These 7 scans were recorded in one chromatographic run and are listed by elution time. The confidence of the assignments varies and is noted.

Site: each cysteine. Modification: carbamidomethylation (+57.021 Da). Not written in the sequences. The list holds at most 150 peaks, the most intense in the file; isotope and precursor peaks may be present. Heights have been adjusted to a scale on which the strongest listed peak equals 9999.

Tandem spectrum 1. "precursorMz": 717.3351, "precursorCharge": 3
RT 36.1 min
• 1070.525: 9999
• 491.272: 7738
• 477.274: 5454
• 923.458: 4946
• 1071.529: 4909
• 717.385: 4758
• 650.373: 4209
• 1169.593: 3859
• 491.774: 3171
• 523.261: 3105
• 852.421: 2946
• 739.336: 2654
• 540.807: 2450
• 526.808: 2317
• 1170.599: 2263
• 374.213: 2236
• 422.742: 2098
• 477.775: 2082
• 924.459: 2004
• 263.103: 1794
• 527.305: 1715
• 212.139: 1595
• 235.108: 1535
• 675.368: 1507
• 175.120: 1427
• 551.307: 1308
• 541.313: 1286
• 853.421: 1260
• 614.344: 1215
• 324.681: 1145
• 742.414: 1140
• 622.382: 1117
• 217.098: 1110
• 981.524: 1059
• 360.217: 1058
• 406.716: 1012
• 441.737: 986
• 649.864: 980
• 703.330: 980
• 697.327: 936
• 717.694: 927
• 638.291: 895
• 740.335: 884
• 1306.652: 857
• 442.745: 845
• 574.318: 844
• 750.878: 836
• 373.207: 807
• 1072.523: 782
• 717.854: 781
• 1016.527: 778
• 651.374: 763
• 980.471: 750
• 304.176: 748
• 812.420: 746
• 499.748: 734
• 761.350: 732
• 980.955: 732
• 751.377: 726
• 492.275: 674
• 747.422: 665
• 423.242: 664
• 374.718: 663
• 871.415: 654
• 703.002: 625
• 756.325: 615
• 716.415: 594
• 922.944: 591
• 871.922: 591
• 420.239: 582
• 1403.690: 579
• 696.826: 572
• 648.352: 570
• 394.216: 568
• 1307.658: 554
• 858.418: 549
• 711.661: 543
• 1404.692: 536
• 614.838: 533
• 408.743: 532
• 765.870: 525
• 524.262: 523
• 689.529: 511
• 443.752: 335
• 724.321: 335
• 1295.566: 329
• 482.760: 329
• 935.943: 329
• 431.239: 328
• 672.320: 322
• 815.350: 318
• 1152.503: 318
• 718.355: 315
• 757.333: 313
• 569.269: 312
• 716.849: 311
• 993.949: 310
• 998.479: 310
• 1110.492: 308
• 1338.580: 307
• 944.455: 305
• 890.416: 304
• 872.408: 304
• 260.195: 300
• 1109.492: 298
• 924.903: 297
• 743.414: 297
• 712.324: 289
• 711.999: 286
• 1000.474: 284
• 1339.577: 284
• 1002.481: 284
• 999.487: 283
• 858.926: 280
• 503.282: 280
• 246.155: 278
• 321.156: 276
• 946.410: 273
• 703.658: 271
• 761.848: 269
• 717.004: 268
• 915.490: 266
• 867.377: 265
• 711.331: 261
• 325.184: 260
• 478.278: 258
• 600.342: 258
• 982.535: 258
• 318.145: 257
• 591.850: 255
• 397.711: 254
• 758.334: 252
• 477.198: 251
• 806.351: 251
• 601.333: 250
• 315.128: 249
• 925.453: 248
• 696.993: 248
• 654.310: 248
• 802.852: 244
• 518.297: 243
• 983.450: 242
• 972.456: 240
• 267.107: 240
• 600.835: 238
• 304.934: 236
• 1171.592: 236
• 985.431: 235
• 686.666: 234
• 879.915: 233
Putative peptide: FDEGK[Carbamyl]NRFDGEHTAENLK, 75%; alternatively [Carbamyl]-FDEGKNRFDGEHTAENLK, 5%; alternatively none of these, 20%
Same sequence; the site is what is uncertain.
Ion assignments for the first candidate: 923.46 = y8-H2O, 924.46 = y8-H2O M+1, 263.10 = b2, 235.11 = a2, 675.37 = y6, 406.72 = y7²⁺, 574.32 = y5, 980.47 = y9-H2O, 812.42 = y7, 499.75 = y9²⁺, 871.42 = y15-NH3²⁺, 871.92 = y15-NH3²⁺ M+1, 711.66 = p-NH3³⁺, 765.87 = y13²⁺, 935.94 = y16-NH3²⁺, 815.35 = b14-H2O²⁺, 1152.50 = b9, 993.95 = b17-NH3²⁺, 998.48 = y9, 1338.58 = b11, 944.46 = y16²⁺, 890.42 = b7, 872.41 = b7-H2O, 260.20 = y2, 712.00 = p-NH3³⁺ M+1, 1339.58 = b11 M+1, 999.49 = y9 M+1, 503.28 = y4, 711.33 = p-H2O³⁺, 397.71 = y7-H2O²⁺, 879.92 = y15²⁺

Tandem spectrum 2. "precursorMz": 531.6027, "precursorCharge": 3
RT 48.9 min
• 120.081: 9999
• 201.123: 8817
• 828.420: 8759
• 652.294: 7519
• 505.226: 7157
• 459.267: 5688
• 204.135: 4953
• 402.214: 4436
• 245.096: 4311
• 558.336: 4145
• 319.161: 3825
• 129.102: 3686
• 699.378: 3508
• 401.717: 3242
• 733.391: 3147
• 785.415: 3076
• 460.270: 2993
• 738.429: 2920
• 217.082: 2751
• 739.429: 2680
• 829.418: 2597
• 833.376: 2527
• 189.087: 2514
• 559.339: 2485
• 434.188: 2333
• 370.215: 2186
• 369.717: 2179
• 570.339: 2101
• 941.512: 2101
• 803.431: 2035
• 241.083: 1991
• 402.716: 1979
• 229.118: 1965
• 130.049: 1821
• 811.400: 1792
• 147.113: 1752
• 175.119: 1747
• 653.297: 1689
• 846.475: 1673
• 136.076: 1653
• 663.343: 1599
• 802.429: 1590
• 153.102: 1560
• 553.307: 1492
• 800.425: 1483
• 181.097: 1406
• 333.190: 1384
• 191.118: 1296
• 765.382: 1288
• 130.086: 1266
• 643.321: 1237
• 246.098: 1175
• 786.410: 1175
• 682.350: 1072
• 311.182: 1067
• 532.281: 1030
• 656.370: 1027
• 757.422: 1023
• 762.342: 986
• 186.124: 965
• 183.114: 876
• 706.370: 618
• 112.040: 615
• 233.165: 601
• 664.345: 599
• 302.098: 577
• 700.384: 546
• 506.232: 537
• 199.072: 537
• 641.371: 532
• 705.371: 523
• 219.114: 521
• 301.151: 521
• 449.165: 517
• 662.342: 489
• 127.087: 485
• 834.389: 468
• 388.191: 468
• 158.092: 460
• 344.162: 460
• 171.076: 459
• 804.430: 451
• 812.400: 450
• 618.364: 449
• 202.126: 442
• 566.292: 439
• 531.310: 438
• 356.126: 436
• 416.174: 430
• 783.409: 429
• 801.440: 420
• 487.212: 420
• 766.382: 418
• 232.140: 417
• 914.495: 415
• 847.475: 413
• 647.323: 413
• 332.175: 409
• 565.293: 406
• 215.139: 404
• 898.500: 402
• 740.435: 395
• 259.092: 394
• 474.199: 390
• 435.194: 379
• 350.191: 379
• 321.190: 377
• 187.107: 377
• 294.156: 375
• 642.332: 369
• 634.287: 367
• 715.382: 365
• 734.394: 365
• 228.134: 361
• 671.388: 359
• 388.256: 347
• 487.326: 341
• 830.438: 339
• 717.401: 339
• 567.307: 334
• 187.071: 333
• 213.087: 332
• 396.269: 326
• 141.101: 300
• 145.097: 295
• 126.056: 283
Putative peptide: K[Carbamyl]RIEEELFADDGK, 90%
Modified residues: carbamylation on K1; Bond coverage: 9 of 12; Residues the ladder does not order: K1-E4
Ion assignments: 120.08 = imm(F), 828.42 = b6, 652.29 = y6, 505.23 = y5, 204.14 = y2, 319.16 = y3, 129.10 = y1-H2O, 699.38 = b5, 829.42 = b6 M+1, 434.19 = y4, 570.34 = b4, 941.51 = b7, 811.40 = b6-NH3, 147.11 = y1, 653.30 = y6 M+1, 553.31 = b4-NH3, 800.43 = a6, 765.38 = y7, 130.09 = y1-NH3, 682.35 = b5-NH3, 311.18 = b2-NH3, 186.12 = y2-H2O, 302.10 = int. ADD, 700.38 = b5 M+1, 506.23 = y5 M+1, 301.15 = y3-H2O, 449.17 = int. FADD, 812.40 = b6-NH3 M+1, 416.17 = y4-H2O, 487.21 = y5-H2O, 766.38 = y7 M+1, 435.19 = y4 M+1, 350.19 = b5²⁺, 187.11 = y2-NH3, 634.29 = y6-H2O, 671.39 = a5

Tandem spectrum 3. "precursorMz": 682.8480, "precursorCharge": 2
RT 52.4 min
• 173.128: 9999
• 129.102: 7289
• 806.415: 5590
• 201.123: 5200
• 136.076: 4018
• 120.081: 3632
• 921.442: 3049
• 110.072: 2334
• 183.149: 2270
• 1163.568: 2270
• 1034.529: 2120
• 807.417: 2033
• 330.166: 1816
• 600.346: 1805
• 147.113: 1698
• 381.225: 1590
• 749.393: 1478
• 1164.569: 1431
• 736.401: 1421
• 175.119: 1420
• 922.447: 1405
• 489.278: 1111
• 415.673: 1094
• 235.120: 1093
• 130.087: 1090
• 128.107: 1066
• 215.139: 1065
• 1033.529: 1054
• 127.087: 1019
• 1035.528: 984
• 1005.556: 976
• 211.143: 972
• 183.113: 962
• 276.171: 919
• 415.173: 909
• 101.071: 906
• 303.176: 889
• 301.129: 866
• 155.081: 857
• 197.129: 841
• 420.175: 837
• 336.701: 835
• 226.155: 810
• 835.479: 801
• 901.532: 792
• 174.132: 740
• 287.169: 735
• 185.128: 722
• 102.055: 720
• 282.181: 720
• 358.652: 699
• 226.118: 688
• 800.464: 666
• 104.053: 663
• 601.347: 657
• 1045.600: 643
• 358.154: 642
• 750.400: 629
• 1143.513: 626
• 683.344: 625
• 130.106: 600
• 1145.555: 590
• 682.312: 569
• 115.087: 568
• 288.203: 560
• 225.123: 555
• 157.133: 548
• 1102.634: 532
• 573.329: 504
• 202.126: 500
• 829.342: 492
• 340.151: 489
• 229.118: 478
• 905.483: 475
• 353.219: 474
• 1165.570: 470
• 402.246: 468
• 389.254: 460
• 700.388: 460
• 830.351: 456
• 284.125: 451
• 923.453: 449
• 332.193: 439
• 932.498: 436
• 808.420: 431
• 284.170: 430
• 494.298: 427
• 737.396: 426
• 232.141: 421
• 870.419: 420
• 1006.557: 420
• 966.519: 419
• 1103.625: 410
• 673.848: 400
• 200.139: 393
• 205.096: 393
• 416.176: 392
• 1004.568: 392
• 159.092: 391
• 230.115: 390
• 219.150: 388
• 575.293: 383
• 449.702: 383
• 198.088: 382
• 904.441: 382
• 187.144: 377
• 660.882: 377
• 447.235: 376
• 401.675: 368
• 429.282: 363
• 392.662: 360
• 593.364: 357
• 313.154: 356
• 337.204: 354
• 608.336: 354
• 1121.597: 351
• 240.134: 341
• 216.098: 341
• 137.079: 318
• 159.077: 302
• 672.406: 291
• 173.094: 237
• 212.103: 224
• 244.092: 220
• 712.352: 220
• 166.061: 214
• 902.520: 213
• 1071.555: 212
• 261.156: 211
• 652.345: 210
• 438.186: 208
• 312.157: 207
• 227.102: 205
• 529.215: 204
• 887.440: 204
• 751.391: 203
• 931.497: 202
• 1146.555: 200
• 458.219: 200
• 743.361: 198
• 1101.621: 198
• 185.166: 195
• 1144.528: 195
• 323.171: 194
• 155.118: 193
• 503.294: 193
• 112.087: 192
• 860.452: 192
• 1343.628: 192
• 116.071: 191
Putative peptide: TVELDGPYSVAGR at M+1, 99%
Modified residues: none; Bond coverage: 11 of 12; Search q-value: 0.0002; Residues the ladder does not order: T1-V2
Ion assignments: 173.13 = a2, 806.42 = y8, 201.12 = b2, 136.08 = imm(Y), 921.44 = y9, 1163.57 = y11, 1034.53 = y10, 807.42 = y8 M+1, 330.17 = b3, 749.39 = y7, 1164.57 = y11 M+1, 175.12 = y1, 922.45 = y9 M+1, 489.28 = y5, 1035.53 = y10 M+1, 183.11 = b2-H2O, 303.18 = y3, 174.13 = a2 M+1, 102.06 = imm(E), 750.40 = y7 M+1, 1145.56 = y11-H2O, 202.13 = b2 M+1, 1165.57 = y11 M+2, 402.25 = y4, 923.45 = y9 M+2, 808.42 = y8 M+2, 232.14 = y2, 137.08 = imm(Y) M+1, 712.35 = b7, 652.35 = y6, 312.16 = b3-H2O, 1146.56 = y11-H2O M+1, 112.09 = imm(R-NH3)

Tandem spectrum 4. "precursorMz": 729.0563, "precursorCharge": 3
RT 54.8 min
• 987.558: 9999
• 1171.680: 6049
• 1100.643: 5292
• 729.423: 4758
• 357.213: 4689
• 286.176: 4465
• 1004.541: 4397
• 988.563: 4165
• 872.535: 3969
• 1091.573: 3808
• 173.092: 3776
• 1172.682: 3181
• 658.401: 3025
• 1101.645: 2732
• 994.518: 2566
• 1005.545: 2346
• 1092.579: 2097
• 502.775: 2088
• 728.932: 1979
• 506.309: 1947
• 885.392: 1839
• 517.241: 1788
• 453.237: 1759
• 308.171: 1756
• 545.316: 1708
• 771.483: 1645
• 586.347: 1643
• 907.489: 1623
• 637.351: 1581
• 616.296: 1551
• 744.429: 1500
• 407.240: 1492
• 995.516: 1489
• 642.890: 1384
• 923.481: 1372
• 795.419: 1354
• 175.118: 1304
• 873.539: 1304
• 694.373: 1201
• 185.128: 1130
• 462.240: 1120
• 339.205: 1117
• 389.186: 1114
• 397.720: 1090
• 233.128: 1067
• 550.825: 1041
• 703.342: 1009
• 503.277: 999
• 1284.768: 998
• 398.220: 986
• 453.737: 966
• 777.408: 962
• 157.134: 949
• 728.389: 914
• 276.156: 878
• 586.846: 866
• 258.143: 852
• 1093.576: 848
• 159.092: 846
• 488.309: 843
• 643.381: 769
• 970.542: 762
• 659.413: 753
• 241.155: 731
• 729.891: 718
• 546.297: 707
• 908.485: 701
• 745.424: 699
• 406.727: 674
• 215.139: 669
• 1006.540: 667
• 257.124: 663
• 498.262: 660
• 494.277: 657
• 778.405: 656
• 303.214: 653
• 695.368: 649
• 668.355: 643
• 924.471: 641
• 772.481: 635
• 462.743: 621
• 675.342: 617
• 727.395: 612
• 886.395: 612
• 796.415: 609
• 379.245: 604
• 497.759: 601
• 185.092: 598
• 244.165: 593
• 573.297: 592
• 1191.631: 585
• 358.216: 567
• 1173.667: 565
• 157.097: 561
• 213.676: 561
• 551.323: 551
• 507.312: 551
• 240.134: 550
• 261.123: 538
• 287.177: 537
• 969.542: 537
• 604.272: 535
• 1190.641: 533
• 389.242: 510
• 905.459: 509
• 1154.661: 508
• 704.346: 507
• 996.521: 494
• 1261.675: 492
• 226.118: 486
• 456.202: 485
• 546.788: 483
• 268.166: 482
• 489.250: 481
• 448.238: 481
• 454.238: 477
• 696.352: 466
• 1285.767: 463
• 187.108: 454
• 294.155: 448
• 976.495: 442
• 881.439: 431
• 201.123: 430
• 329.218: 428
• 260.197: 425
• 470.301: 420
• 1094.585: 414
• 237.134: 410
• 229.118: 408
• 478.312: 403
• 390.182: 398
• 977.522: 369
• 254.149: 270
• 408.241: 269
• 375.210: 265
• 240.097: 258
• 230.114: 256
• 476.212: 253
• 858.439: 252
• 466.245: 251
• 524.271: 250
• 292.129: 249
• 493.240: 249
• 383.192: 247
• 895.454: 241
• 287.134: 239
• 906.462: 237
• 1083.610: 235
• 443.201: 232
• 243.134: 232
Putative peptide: LGHVVMGTQAVSPYQQVIEK at M+1, 99%
Modified residues: none; Bond coverage: 15 of 19; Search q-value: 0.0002; Residues the ladder does not order: L1-H3, E19-K20
Ion assignments: 1004.54 = y8, 1091.57 = y9, 994.52 = b10, 1005.55 = y8 M+1, 1092.58 = p²⁺, 502.78 = y8²⁺, 506.31 = b5, 517.24 = int. PYQQ, 453.24 = b9-H2O²⁺, 308.17 = b3, 907.49 = y7, 637.35 = b6, 744.43 = y6, 407.24 = b4, 995.52 = b10 M+1, 923.48 = b9, 795.42 = b8, 694.37 = b7, 462.24 = b9²⁺, 389.19 = int. PYQ, 503.28 = y8²⁺ M+1, 453.74 = b9-H2O²⁺ M+1, 777.41 = b8-H2O, 276.16 = y2, 258.14 = y2-H2O, 488.31 = y4, 546.30 = y9²⁺, 908.49 = y7 M+1, 1006.54 = y8 M+2, 498.26 = b10²⁺ M+1, 778.41 = b8-H2O M+1, 695.37 = y12²⁺, 462.74 = b9²⁺ M+1, 727.40 = y6-NH3, 796.42 = b8 M+1, 379.25 = a4, 497.76 = b10²⁺, 507.31 = b5 M+1, 1190.64 = y10, 389.24 = y3, 905.46 = b9-H2O, 996.52 = b10 M+2, 1261.68 = y11, 489.25 = b10-NH3²⁺, 454.24 = b9-H2O²⁺ M+2, 294.16 = int. GHV, 976.50 = b10-H2O, 470.30 = y4-H2O, 478.31 = a5, 408.24 = b4 M+1, 476.21 = int. SPYQ, 287.13 = int. GTQ, 906.46 = b9-H2O M+1

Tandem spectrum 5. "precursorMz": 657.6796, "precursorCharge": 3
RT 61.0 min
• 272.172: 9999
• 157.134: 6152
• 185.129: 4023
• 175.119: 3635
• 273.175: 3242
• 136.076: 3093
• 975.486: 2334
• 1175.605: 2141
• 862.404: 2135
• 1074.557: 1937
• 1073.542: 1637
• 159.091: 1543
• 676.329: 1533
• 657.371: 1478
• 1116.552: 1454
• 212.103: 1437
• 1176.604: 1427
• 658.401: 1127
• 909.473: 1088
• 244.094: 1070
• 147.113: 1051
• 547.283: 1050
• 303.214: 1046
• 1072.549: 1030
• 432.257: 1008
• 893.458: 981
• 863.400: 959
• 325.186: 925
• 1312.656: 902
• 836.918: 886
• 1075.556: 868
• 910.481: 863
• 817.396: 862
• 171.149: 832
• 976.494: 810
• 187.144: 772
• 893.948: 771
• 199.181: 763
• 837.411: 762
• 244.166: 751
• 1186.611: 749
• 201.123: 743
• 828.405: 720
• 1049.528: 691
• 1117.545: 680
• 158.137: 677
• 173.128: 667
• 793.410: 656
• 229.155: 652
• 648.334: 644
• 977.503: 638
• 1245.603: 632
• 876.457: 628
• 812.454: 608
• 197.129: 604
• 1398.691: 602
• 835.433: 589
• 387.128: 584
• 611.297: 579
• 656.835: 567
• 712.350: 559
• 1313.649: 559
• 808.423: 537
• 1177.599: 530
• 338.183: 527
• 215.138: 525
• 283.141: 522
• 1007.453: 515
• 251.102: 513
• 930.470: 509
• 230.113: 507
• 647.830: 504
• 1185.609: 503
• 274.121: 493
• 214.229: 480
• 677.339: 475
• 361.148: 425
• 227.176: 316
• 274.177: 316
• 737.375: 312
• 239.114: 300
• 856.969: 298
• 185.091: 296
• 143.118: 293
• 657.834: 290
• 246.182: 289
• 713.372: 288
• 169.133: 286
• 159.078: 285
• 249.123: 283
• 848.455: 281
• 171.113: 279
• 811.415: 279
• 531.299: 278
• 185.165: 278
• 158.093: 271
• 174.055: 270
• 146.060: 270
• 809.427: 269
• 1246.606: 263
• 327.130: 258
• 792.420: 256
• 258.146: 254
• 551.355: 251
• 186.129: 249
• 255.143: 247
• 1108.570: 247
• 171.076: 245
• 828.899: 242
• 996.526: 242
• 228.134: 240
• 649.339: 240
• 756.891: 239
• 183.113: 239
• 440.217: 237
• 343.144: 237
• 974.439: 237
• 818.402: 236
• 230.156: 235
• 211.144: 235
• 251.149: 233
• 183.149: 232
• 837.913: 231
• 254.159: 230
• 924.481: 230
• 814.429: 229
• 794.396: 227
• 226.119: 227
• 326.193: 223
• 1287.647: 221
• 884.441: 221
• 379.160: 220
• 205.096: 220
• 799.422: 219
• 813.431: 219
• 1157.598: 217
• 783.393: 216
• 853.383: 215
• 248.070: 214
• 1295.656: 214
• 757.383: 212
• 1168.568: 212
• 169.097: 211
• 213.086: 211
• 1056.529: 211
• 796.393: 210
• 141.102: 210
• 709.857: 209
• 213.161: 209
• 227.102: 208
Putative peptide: ALLCSLHTVLWEDEKR at M+1, 99%
Modified residues: only the fixed ones; Bond coverage: 14 of 15; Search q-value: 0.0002; Residues the ladder does not order: A1-L2
Ion assignments: 157.13 = a2, 185.13 = b2, 175.12 = y1, 975.49 = y7, 1175.61 = y9, 862.40 = y6, 1074.56 = y8, 159.09 = imm(W), 676.33 = y5, 1176.60 = y9 M+1, 547.28 = y4, 303.21 = y2, 432.26 = y3, 893.46 = y14²⁺, 1312.66 = y10, 836.92 = y13²⁺, 1075.56 = y8 M+1, 976.49 = y7 M+1, 828.41 = y13-NH3²⁺, 158.14 = a2 M+1, 648.33 = y10-H2O²⁺ M+1, 977.50 = y7 M+2, 1313.65 = y10 M+1, 1177.60 = y9 M+2, 338.18 = int. SLH, 647.83 = y10-H2O²⁺, 677.34 = y5 M+1, 713.37 = y11²⁺, 158.09 = y1-NH3, 756.89 = y12²⁺, 884.44 = y14-H2O²⁺, 1157.60 = y9-H2O, 1295.66 = y10-NH3, 1056.53 = y8-H2O

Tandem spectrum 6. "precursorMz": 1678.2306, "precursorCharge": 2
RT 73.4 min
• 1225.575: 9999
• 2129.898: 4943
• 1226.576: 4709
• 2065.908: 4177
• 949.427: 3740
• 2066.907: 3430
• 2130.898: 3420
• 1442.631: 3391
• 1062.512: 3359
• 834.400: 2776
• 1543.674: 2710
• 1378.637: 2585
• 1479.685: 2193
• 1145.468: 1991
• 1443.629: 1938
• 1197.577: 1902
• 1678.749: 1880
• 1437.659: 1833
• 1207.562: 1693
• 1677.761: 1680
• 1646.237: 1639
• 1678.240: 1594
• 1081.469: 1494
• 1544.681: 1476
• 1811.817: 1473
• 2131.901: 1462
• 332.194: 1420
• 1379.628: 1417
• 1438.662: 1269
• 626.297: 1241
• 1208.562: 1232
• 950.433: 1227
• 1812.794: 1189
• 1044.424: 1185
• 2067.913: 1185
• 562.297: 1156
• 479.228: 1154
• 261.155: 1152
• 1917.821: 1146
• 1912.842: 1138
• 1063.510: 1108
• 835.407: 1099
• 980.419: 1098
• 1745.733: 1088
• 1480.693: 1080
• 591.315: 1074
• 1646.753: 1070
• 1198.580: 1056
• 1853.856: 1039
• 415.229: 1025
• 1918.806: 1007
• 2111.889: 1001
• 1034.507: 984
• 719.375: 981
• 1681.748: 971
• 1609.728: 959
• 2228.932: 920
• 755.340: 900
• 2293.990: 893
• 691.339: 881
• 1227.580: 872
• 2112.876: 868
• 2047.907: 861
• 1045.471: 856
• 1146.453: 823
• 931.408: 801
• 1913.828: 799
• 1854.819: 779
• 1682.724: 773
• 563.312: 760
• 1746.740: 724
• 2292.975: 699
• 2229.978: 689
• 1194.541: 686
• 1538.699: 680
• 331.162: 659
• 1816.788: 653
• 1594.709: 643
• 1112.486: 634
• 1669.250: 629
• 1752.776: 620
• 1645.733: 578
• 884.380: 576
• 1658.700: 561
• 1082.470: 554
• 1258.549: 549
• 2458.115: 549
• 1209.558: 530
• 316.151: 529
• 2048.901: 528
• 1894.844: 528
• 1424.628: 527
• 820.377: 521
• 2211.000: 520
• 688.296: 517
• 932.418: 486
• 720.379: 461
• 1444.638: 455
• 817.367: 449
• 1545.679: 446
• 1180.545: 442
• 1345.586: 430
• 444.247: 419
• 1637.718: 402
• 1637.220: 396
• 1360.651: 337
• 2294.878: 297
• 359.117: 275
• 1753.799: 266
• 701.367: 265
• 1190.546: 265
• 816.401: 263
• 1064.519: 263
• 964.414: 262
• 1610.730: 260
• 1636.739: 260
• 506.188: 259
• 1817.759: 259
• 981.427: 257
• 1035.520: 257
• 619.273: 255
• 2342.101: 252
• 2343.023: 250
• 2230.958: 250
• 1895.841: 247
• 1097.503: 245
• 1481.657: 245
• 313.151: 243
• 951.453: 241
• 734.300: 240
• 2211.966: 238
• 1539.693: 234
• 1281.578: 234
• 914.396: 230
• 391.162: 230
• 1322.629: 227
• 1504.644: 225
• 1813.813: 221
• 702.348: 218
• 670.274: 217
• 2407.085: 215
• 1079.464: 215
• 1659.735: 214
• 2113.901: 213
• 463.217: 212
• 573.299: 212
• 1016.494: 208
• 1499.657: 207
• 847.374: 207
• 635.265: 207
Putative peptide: KSDLFQDDLYPDTASDTPSLTCEEFM[Oxidation]AGGK at M+1, 99%
Modified residues: oxidation on M26; Bond coverage: 25 of 29; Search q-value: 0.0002; Residues the ladder does not order: K1-D3, G28-K30
Ion assignments: 1225.58 = b10, 2129.90 = y20, 1226.58 = b10 M+1, 2065.91 = y20-CH4SO, 949.43 = b8, 2066.91 = y20-CH4SO M+1, 2130.90 = y20 M+1, 1442.63 = y13, 1062.51 = b9, 834.40 = b7, 1543.67 = y14, 1378.64 = y13-CH4SO, 1479.69 = y14-CH4SO, 1145.47 = y10, 1443.63 = y13 M+1, 1197.58 = a10, 1437.66 = b12, 1207.56 = b10-H2O, 1646.24 = p-CH4SO²⁺ M+1, 1081.47 = y10-CH4SO, 1544.68 = y14 M+1, 1811.82 = b16, 2131.90 = y20 M+2, 332.19 = y4, 1438.66 = b12 M+1, 626.30 = y6, 1208.56 = b10-H2O M+1, 950.43 = b8 M+1, 1044.42 = y9, 2067.91 = y20-CH4SO M+2, 562.30 = y6-CH4SO, 479.23 = y5, 261.16 = y3, 1917.82 = y18, 1912.84 = b17, 1063.51 = b9 M+1, 835.41 = b7 M+1, 980.42 = y9-CH4SO, 1745.73 = y16, 1480.69 = y14-CH4SO M+1, 591.32 = b5, 1646.75 = p-CH4SO²⁺ M+2, 1198.58 = a10 M+1, 415.23 = y5-CH4SO, 2111.89 = y20-H2O, 719.38 = b6, 1681.75 = y16-CH4SO, 1609.73 = b14, 755.34 = y7, 2293.99 = y21 M+1, 691.34 = y7-CH4SO, 1227.58 = b10 M+2, 2112.88 = y20-H2O M+1, 1045.47 = b9-NH3, 931.41 = b8-H2O, 1746.74 = y16 M+1, 2292.98 = y21, 1194.54 = y22-H2O²⁺, 1538.70 = b13, 331.16 = b3, 1816.79 = y17, 1594.71 = y15-CH4SO, 1669.25 = p-NH3²⁺, 1752.78 = y17-CH4SO, 1645.73 = p-CH4SO²⁺, 884.38 = y8, 1658.70 = y15, 1082.47 = y10-CH4SO M+1, 1258.55 = y11, 1209.56 = b10-H2O M+2, 316.15 = int. SDL, 1894.84 = b17-H2O, 1424.63 = y13-H2O, 688.30 = int. PSLTCE, 932.42 = b8-H2O M+1, 720.38 = b6 M+1, 1444.64 = y13 M+2, 817.37 = b7-NH3, 1545.68 = y14 M+2, 1345.59 = y12, 444.25 = b4, 701.37 = b6-H2O, 816.40 = b7-H2O, 1064.52 = b9 M+2, 1610.73 = b14 M+1, 506.19 = int. FQDD, 981.43 = y9-CH4SO M+1, 1895.84 = b17-H2O M+1, 313.15 = b3-H2O, 1539.69 = b13 M+1, 1281.58 = y12-CH4SO, 391.16 = int. FQD, 1322.63 = b11, 702.35 = b6-NH3, 463.22 = int. SDLF, 573.30 = b5-H2O

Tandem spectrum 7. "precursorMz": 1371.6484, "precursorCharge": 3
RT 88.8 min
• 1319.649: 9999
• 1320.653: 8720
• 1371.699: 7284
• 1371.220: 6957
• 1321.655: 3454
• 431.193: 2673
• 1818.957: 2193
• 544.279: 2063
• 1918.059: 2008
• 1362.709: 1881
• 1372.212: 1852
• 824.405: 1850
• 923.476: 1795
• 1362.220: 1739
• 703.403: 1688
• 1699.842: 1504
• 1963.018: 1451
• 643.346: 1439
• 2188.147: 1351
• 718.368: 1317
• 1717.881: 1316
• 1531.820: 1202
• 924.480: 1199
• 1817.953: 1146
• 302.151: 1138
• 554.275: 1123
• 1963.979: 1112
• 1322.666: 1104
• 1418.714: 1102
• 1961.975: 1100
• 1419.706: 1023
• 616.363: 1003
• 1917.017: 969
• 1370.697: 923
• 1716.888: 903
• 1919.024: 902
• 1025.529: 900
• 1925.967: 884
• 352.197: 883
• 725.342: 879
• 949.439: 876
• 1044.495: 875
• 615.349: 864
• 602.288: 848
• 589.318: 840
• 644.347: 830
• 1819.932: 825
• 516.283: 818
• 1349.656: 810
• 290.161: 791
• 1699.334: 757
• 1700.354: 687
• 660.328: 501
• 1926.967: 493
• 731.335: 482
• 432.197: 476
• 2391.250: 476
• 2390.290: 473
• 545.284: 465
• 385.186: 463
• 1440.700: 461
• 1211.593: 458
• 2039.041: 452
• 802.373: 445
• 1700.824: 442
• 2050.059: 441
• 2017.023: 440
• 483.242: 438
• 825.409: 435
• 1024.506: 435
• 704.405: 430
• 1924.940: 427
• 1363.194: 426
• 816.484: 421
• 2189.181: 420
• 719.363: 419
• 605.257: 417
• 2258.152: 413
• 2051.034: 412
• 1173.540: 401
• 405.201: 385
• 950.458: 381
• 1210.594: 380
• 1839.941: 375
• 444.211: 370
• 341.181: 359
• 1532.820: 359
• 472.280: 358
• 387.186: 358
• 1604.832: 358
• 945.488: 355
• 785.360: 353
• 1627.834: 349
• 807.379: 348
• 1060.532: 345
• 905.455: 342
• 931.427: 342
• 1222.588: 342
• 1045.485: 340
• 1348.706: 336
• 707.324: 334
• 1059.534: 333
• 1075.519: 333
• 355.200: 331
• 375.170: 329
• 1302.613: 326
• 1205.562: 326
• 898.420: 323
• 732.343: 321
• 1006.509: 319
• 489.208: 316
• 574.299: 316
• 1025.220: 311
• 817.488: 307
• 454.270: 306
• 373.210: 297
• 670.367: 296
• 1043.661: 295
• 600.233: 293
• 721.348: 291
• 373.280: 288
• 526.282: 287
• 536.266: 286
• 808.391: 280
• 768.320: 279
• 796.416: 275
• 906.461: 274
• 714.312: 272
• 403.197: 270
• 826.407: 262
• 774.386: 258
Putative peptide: TLSAVSSSTDPSAYADYGPFMPGFELVPYNNIEALEEK at M+3, 90%
Modified residues: none; Bond coverage: 13 of 37; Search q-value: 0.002; Residues the ladder does not order: T1-A4, S6-D10, P11-M21, P22-E25, N31-I32, A34-L35, E36-K38
Ion assignments: 1319.65 = y11, 1320.65 = y11 M+1, 1321.66 = y11 M+2, 431.19 = int. PGFE, 544.28 = int. PGFEL, 643.35 = int. PGFELV, 718.37 = y6, 1531.82 = y13, 302.15 = int. GPF, 1322.67 = y11 M+3, 1418.71 = y12, 1961.98 = y17, 1419.71 = y12 M+1, 949.44 = b10, 589.32 = y5, 644.35 = int. PGFELV M+1, 660.33 = y11²⁺, 731.34 = int. PYNNIE, 432.20 = int. PGFE M+1, 545.28 = int. PGFEL M+1, 605.26 = int. PSAYAD, 405.20 = y3, 1532.82 = y13 M+1, 472.28 = b5, 387.19 = y3-H2O, 945.49 = y8, 1060.53 = y9 M+1, 931.43 = b10-H2O, 1222.59 = y10, 1059.53 = y9, 355.20 = b4-H2O, 1302.61 = y11-NH3, 1205.56 = y10-NH3, 732.34 = int. PYNNIE M+1, 489.21 = int. PYNN, 454.27 = b5-H2O, 373.21 = b4

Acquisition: Sample organism: Dreissena polymorpha. Proteolysis: trypsin. Instrument: Q Exactive.